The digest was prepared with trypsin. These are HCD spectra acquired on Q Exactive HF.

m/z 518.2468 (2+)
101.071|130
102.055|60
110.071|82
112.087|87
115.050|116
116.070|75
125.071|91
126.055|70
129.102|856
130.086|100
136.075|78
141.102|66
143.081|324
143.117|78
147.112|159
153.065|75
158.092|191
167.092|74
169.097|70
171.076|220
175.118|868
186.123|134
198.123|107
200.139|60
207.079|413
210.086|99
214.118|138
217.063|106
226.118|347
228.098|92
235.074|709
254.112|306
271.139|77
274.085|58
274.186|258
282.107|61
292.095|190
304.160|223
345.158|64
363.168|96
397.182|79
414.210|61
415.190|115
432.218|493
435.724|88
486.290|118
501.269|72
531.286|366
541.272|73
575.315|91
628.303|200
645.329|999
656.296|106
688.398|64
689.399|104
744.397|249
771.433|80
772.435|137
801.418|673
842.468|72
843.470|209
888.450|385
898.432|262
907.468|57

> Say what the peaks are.
y1 +R 175.118, y2 +E 304.160, y3 +Q 432.218, y4 +V 531.286, y5 +N 645.329, y6 +V 744.397, y7 +G 801.418, y8 +S 888.450, b2 +M[+15.9949]S 235.074, b3 +G 292.095, y1-NH3 158.092, y3-H2O 414.210, y3-NH3 415.190, y5-NH3 628.303, y8-H2O(2+) 435.724, b2-CH4SO 171.076, b2-H2O 217.063, b3-CH4SO 228.098, b3-H2O 274.085, a2 207.079, int VN-CO 186.123, int VN 214.118, int GVN 271.139, immonium Q 101.071, immonium E 102.055, immonium R-NH3 112.087

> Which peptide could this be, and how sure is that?
M[+15.9949]SGVNVQER (prob. 0.99)